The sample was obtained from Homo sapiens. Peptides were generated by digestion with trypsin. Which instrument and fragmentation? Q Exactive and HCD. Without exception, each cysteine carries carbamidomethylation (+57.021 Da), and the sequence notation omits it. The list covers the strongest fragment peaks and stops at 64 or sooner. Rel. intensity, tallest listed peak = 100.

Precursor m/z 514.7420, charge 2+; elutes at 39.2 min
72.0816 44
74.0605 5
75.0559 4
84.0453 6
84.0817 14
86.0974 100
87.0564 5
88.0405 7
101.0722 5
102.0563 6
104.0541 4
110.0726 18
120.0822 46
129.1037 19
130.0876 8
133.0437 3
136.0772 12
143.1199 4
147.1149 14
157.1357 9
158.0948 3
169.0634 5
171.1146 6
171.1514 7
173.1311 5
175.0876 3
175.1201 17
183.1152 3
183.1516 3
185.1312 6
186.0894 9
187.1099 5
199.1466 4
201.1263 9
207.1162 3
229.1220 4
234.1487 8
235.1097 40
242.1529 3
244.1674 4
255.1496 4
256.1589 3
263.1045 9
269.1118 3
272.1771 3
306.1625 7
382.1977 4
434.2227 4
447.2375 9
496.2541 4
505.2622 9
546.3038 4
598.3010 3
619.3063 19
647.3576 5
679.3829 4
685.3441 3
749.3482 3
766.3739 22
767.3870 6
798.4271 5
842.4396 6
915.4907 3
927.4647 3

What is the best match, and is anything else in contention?
DFFNAQMR (0.99)

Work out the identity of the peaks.
84.0453 = immonium Q-NH3 | 87.0564 = immonium N | 88.0405 = a1 | 101.0722 = immonium Q | 104.0541 = immonium M | 120.0822 = immonium F | 158.0948 = y1-NH3 | 175.1201 = y1 | 235.1097 = a2 | 263.1045 = b2 | 306.1625 = y2 | 434.2227 = y3 | 505.2622 = y4 | 619.3063 = y5 | 749.3482 = y6-NH3 | 766.3739 = y6

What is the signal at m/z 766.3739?
For m/z 766.3739, the assignment is y6: the last 6 residues (FNAQMR), charge 1+.